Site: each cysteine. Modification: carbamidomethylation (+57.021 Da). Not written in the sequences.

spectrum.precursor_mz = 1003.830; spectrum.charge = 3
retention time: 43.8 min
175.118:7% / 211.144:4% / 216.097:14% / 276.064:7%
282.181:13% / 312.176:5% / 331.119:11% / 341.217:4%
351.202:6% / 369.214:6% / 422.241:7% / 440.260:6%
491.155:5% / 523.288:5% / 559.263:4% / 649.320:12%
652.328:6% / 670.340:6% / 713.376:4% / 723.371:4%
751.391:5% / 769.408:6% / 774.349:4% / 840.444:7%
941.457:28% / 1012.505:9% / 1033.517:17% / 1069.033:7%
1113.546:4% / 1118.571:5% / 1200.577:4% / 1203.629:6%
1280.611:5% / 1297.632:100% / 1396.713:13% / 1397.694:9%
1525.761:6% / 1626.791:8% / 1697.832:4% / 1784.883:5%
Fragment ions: {"175.118": "y1+ +R", "312.176": "y2+ +H", "713.376": "y6+", "941.457": "y8+ +PM", "1012.505": "y9+ +A", "1113.546": "y10+ +T", "1200.577": "y11+ +S", "1297.632": "y12+ +P", "649.320": "y12++", "1396.713": "y13+ +V", "1525.761": "y14+ +E", "1626.791": "y15+ +T", "1697.832": "y16+ +A", "1784.883": "y17+ +S", "1033.517": "y20++ +PLA", "1069.033": "y21++ +A", "1118.571": "y22++ +V", "1203.629": "y24++ +GL", "1397.694": "y27++ +DCL", "216.097": "b2+ +SQ", "331.119": "b3+ +D", "491.155": "b4+ +C", "774.349": "b7+ +LGL", "1280.611": "y12-NH3+", "211.144": "int. PL", "276.064": "int. DC", "282.181": "int. APL", "341.217": "int. GLVA", "369.214": "int. PLAS"}
Top hit: SQDCLGLVAPLASATEVPSTAPMSGEKHR
Assignment confidence: 99%
PTMs: only the fixed ones; Formula: C126H209N37O44S2; Monoisotopic mass: 3008.4696 Da; Neutral mass: 3008.468 Da; Order not fixed by the main ion series: S1-Q2, G6-L7, P10-A12, P22-M23, S24-K27

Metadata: Sample conditions: run type: standard. MS/MS fragmentation: HCD. Sample: chemically synthesised peptides.